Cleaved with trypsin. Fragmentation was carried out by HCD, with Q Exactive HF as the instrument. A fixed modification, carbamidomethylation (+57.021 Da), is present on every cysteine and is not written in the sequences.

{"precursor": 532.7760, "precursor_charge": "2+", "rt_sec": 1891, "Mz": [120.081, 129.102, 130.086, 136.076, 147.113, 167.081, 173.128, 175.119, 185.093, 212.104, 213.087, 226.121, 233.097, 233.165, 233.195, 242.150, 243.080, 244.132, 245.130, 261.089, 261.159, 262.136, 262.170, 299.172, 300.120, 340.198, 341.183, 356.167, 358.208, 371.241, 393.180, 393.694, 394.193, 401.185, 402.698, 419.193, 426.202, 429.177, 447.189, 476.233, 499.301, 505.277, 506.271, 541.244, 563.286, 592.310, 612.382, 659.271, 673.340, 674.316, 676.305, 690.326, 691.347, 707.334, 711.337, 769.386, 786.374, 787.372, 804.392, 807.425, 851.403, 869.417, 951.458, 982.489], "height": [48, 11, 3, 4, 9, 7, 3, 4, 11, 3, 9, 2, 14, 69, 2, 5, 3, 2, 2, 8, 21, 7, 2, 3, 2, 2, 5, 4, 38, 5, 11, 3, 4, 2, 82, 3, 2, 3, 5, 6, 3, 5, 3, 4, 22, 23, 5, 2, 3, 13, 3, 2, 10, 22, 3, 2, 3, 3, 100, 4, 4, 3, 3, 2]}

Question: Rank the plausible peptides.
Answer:
- IFPDSFPNK, probability 99%

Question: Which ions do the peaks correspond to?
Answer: 120.081 [immonium F]; 129.102 [y1-H2O]; 130.086 [y1-NH3]; 147.113 [y1]; 185.093 [PD-CO internal]; 212.104 [PN internal]; 213.087 [PD internal]; 233.165 [a2]; 244.132 [y2-NH3]; 245.130 [FP internal]; 261.159 [b2]; 300.120 [PDS internal]; 340.198 [y3-H2O]; 341.183 [y3-NH3]; 358.208 [b3]; 393.694 [y7-H2O²⁺]; 402.698 [y7²⁺]; 447.189 [FPDS internal]; 476.233 [y8²⁺]; 505.277 [y4]; 592.310 [y5]; 707.334 [b6]; 804.392 [b7]; 951.458 [y8]
Likely interfering peptide: RPGADVDASLLQPVR, 3+, precursor 531.96. Ions: 175.119 [y1]; 371.241 [y3]; 499.301 [y4]; 612.382 [y5]; 869.417 [b9]; 982.489 [b10]